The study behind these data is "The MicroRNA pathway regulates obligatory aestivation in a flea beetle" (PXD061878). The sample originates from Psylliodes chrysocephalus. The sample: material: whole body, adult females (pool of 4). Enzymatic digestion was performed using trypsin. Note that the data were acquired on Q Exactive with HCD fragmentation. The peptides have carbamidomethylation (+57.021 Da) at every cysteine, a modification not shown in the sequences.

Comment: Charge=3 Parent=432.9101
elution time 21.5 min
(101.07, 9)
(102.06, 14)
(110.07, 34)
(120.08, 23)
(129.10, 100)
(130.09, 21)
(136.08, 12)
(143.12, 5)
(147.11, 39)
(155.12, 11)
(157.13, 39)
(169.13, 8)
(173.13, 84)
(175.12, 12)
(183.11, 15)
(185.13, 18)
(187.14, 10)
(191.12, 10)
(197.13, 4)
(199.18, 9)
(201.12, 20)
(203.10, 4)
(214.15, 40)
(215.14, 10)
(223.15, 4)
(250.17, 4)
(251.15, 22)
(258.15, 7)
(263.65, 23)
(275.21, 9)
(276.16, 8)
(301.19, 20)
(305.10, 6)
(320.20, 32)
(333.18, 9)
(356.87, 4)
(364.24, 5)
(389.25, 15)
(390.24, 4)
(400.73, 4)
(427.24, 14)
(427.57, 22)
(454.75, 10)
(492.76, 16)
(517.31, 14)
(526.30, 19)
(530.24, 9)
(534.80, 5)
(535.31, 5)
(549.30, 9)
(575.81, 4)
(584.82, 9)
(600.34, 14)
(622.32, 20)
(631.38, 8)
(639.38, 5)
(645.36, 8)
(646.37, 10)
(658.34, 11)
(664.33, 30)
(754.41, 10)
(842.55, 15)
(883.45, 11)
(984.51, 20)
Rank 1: KALTEDLHLEK, near certain, 99%
Formula: C57H97N15O19; Error: -0.0 ppm; Matched intensity: 44%; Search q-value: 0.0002; Species: Psylliodes chrysocephalus; Measured neutral mass: 1295.708 Da; Order not shown by the fragments: none
Fragment assignments:
147.11: y1 +K
276.16: y2 +E
389.25: y3 +L
526.30: y4 +H
263.65: y4++
639.38: y5 +L
320.20: y5++
754.41: y6 +D
883.45: y7 +E
984.51: y8 +T
492.76: y8++
549.30: y9++ +L
584.82: y10++ +A
658.34: b6
454.75: b8++ +LH
575.81: b10++ +LE
129.10: y1-H2O
130.09: y1-NH3
258.15: y2-H2O
183.11: b2-NH3
427.24: precursor-NH3+++
364.24: int. LHL
102.06: imm(E)
110.07: imm(H)